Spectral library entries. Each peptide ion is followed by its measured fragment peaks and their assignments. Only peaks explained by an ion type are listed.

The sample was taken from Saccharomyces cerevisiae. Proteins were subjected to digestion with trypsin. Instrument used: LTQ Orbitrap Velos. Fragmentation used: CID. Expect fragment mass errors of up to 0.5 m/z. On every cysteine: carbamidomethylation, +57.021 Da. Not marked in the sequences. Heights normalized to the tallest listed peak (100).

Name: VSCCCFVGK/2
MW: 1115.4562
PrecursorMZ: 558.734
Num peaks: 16
204.2 24 y_2
303.3 10 y_3
329.3 12 b_3-H2O
450.3 19 y_4
465.9 100 y_7++
489.3 8 b_4-H2O
500.3 7 y_8-H2O++
509.4 30 y_8++
610.4 16 y_5
611.4 7 y_5 13C
770.5 25 y_6
814.5 13 b_6
913.6 10 b_7
930.6 22 y_7
931.6 9 y_7 13C
1017.7 10 y_8
Confidence: high, 99%